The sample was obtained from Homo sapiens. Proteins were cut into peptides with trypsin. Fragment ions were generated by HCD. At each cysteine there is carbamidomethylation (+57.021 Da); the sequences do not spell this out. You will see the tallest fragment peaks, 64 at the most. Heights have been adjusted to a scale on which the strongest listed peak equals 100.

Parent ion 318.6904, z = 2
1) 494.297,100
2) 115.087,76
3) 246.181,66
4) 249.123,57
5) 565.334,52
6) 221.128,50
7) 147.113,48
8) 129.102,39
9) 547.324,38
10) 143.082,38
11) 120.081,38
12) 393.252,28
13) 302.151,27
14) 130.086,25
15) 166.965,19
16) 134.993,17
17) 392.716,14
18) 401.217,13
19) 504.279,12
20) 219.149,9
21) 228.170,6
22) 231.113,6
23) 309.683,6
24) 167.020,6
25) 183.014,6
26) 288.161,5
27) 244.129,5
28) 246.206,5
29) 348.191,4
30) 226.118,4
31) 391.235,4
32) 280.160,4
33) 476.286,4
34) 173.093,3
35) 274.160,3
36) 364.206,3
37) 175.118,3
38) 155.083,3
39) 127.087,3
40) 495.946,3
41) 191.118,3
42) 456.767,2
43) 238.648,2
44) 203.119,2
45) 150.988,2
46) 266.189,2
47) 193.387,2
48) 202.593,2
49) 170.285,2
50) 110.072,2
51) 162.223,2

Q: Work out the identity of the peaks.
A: y1 (147.113), y2 (246.181), y3 (393.252), y4 (494.297), y5 (565.334), b2 (143.082), b3 (244.129), y1-18 (129.102), y1-17 (130.086), y2-18 (228.170), y4-18 (476.286), y4-18^2+ (238.648), y5-18 (547.324), b3-18 (226.118), a2 (115.087), prec-18^2+ (309.683), AT-18 internal (155.083), AT internal (173.093), TF-28 internal (221.128), TF-18 internal (231.113), TF internal (249.123), TFV internal (348.191), Imm-F (120.081)

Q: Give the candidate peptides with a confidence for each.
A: AATFVK
Reliability: confident